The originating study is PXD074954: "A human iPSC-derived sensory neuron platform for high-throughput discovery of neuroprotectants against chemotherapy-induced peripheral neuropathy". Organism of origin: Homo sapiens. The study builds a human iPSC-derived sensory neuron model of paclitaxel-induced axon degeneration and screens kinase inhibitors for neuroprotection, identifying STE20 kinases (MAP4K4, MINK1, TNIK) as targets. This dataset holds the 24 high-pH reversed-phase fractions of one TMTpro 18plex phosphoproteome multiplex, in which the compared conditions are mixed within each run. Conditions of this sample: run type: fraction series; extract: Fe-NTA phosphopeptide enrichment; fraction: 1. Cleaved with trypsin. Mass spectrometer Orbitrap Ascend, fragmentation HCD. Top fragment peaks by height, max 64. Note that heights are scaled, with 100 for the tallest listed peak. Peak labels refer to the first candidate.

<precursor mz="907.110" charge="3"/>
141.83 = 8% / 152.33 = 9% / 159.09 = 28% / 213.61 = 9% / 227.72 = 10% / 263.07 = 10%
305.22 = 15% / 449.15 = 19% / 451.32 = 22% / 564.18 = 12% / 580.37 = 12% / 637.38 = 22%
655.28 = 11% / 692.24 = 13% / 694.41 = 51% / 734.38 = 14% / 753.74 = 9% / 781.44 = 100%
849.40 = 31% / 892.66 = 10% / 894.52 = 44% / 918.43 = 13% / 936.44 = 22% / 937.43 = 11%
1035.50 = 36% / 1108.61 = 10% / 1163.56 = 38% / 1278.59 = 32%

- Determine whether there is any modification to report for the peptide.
  Yes. The peptide carries the following: a TMTpro tag on the N-terminus, oxidation on M11 and a TMTpro tag on K19.

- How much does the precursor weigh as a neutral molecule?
  Result 2718.308 Da; calc: (m/z − 1.00728) × 3.

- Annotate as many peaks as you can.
  781.44: y5 | 694.41: y4 | 894.52: y6 | 1163.56: b8 | 1035.50: b7 | 1278.59: b9 | 849.40: b5 | 159.09: W immonium | 936.44: b6 | 451.32: y1 | 637.38: y3 | 449.15: internal-DWM(+15.99) | 305.22: tag ion | 734.38: b4 | 918.43: b6-H2O | 580.37: y2 | 564.18: internal-DWM(+15.99)D | 1108.61: y8 | 263.07: internal-M(+15.99)D

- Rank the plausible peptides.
  (+304.21)-EGGWDSVQDWM(+15.99)DVLSGGEK(+304.21)
Confidence: very strong, 98%

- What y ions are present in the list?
  y1, y2, y3, y4, y5, y6 and y8.

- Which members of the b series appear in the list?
  b4, b5, b6, b7, b8 and b9.